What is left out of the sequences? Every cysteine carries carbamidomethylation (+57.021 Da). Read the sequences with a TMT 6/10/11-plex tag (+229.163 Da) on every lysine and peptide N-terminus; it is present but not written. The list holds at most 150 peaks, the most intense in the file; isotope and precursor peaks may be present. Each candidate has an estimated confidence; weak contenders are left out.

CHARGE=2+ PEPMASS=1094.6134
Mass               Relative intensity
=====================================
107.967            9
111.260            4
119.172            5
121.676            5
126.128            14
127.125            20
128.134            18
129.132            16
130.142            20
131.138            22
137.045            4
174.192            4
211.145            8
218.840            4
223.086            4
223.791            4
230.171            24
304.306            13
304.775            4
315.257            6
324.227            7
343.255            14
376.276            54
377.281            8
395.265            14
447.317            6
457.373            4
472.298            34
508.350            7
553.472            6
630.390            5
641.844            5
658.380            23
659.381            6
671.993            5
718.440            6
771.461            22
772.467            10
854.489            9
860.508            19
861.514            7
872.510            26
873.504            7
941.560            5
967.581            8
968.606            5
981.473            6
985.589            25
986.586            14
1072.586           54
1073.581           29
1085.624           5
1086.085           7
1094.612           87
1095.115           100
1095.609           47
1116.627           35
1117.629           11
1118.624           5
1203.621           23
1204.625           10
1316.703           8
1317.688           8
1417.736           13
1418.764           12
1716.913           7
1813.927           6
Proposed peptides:
* LEWLTLMPDAANLDK [0.99]
PTMs: only the fixed ones; Elemental formula: C94[13C]8H164N20[15N]2O28S; Theoretical neutral mass: 2187.2015 Da; Share of listed intensity explained: 84%; Bond coverage: 10 of 14; Precursor neutral mass: 2187.212 Da; Residues whose order the peaks leave open: P8-D9, N12-D14
Marked peaks:
126.128 → reporter
127.125 → reporter
128.134 → reporter
129.132 → reporter
130.142 → reporter
131.138 → reporter
230.171 → tag ion
315.257 → a(1)
343.255 → b(1)
376.276 → y(1)
377.281 → y(1) isotope
472.298 → b(2)
630.390 → a(3)
658.380 → b(3)
659.381 → b(3) isotope
718.440 → y(4)
771.461 → b(4)
772.467 → b(4) isotope
854.489 → b(5)-H2O
860.508 → y(6)
861.514 → y(6) isotope
872.510 → b(5)
967.581 → b(6)-H2O
985.589 → b(6)
986.586 → b(6) isotope
1072.586 → y(8)
1073.581 → y(8) isotope
1085.624 → precursor-H2O^2+
1086.085 → precursor-NH3^2+
1094.612 → precursor^2+
1095.115 → precursor^2+ isotope
1095.609 → precursor^2+ 2nd isotope
1116.627 → b(7)
1117.629 → b(7) isotope
1118.624 → b(7) 2nd isotope
1203.621 → y(9)
1204.625 → y(9) isotope
1316.703 → y(10)
1417.736 → y(11)
1716.913 → y(13)

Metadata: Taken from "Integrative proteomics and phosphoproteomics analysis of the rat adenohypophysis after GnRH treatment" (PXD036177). Sampled organism(s): Rattus norvegicus. Conditions of this sample: material: adenohypophysis; multiplexed conditions: negative control and GnRH (gonadorelin) treated. Proteins were digested with trypsin. Acquisition: HCD on Q Exactive HF.